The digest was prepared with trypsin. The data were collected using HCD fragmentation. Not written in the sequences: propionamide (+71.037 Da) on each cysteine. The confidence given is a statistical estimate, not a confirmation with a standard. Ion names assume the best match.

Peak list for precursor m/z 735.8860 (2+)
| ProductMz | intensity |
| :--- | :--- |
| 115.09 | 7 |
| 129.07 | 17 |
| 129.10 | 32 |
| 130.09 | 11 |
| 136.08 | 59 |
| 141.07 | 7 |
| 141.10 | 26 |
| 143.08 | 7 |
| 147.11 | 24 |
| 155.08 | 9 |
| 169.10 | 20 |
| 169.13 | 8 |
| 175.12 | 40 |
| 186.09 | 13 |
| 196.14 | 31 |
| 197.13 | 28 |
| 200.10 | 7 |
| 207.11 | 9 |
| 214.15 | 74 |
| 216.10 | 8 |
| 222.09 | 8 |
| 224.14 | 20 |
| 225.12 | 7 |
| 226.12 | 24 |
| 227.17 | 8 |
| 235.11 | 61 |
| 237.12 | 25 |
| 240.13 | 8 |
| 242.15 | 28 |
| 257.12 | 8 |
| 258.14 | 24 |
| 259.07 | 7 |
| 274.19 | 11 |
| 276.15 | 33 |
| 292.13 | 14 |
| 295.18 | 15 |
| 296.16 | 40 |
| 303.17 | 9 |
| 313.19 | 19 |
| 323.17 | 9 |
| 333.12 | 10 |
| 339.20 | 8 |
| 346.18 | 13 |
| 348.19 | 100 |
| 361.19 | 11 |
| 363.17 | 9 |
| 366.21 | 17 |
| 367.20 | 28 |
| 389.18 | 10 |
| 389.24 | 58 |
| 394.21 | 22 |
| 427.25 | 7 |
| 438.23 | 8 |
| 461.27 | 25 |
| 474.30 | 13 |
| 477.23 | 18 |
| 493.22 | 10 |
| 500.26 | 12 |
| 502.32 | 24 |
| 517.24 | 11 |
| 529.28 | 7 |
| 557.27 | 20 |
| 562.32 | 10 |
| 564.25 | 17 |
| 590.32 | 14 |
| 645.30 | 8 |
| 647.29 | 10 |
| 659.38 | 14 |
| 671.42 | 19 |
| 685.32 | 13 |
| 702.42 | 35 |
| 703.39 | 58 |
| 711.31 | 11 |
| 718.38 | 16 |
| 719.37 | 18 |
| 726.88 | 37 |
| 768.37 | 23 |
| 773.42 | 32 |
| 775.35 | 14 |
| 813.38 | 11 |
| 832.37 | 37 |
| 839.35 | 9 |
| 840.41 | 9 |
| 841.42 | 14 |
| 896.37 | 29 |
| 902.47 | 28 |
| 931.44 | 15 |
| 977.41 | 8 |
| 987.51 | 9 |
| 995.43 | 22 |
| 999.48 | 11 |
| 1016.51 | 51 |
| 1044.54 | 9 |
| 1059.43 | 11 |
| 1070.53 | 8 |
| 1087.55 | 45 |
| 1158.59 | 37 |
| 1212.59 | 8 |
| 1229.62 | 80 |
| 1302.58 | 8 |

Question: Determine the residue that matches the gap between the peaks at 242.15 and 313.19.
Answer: It works out to 71.04, which fits alanine (A) (residue mass 71.04).

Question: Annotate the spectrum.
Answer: 175.12 (y1) | 274.19 (y2) | 474.30 (y4) | 659.38 (y6) | 773.42 (y7) | 902.47 (y8) | 1016.51 (y9) | 1087.55 (y10) | 1158.59 (y11) | 1229.62 (y12) | 242.15 (b2) | 313.19 (b3) | 999.48 (y9-NH3) | 1070.53 (y10-NH3) | 1212.59 (y12-NH3) | 224.14 (b2-H2O) | 225.12 (b2-NH3) | 295.18 (b3-H2O) | 296.16 (b3-NH3) | 366.21 (b4-H2O) | 367.20 (b4-NH3) | 438.23 (b5-NH3) | 214.15 (a2) | 726.88 (precursor-H2O++) | 257.12 (internal-AAN)

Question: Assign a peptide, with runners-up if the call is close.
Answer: QLAAANENGQSIVR, probability 99%

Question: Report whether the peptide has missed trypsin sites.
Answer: No missed sites.